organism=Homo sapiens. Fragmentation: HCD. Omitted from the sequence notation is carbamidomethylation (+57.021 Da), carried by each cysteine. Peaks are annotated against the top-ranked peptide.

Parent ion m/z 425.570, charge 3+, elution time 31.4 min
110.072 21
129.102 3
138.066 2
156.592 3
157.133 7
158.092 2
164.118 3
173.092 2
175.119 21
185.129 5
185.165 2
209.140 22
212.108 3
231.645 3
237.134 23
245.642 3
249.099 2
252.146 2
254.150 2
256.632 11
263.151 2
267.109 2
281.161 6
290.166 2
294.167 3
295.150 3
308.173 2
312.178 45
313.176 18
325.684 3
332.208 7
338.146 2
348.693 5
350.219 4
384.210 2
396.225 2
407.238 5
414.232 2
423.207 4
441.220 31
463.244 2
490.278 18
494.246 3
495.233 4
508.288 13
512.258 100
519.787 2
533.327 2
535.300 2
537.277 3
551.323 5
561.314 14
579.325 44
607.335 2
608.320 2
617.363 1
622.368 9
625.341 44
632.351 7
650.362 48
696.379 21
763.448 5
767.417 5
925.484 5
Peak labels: 175.12 (y1 +R) | 312.18 (y2 +H) | 156.59 (y2^2+) | 441.22 (y3 +E) | 512.26 (y4 +A) | 256.63 (y4^2+) | 625.34 (y5 +L) | 313.18 (y5^2+) | 696.38 (y6 +A) | 348.69 (y6^2+) | 767.42 (y7 +A) | 384.21 (y7^2+) | 925.48 (y9 +GT) | 463.24 (y9^2+) | 519.79 (y10^2+ +L) | 237.13 (b2 +HV) | 350.22 (b3 +L) | 407.24 (b4 +G) | 508.29 (b5 +T) | 579.33 (b6 +A) | 290.17 (b6^2+) | 650.36 (b7 +A) | 325.68 (b7^2+) | 763.45 (b8 +L) | 158.09 (y1-NH3) | 294.17 (y2-H2O) | 295.15 (y2-NH3) | 423.21 (y3-H2O) | 212.11 (y3-H2O^2+) | 494.25 (y4-H2O) | 495.23 (y4-NH3) | 607.34 (y5-H2O) | 608.32 (y5-NH3) | 332.21 (b3-H2O) | 490.28 (b5-H2O) | 245.64 (b5-H2O^2+) | 561.31 (b6-H2O) | 281.16 (b6-H2O^2+) | 632.35 (b7-H2O) | 209.14 (a2) | 622.37 (a7) | 157.13 (internal-AL-CO) | 173.09 (internal-TA) | 185.13 (internal-AL) | 249.10 (internal-EH-H2O) | 267.11 (internal-EH) | 338.15 (internal-AEH) | 110.07 (imm(H))
Ranking:
1. HVLGTAALAEHR (99%)
Modifications: none
Taxon: Homo sapiens
Precursor neutral mass: 1273.688 Da